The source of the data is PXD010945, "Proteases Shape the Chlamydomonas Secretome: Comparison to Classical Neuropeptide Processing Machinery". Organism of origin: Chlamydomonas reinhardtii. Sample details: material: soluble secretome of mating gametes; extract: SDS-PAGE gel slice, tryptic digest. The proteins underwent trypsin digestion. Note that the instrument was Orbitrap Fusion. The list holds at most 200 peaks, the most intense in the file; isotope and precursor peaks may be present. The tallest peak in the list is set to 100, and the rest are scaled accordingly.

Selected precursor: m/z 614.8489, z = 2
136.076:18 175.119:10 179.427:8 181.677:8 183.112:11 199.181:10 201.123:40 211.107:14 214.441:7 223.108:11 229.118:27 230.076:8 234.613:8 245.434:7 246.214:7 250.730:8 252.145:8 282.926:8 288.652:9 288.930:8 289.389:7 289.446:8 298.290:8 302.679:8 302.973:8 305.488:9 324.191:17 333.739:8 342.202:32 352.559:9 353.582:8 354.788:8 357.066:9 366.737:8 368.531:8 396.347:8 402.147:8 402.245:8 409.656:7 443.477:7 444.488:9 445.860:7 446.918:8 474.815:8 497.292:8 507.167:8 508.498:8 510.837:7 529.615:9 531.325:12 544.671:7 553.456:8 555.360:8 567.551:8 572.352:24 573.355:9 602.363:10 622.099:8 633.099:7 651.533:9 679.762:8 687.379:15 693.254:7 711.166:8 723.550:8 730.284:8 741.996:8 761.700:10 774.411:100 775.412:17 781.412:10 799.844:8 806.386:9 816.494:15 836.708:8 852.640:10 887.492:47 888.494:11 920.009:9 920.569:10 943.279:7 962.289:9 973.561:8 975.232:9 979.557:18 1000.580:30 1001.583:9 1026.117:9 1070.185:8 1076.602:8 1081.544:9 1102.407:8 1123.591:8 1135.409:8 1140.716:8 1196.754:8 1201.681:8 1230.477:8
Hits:
- EVLISDGILNR, 0.99
Formula: C53H93N15O18; Theoretical neutral mass: 1227.6823 Da; Precursor error: +0.8 ppm; Explained intensity: 37%; Observed mass: 1227.683 Da; Order taken from the database: E1-V2, G7-I8, L9-N10
Fragment ions:
y7+	774.411
y8+	887.492
a2+	201.123
b3+	342.202
y9+	1000.580
b2+	229.118
y5+	572.352
y7+ isotope	775.412
b3-H2O+	324.191
y6+	687.379
b2-H2O+	211.107
y8+ isotope	888.494
y1+	175.119
y5+ isotope	573.355
y9+ isotope	1001.583
y3+	402.245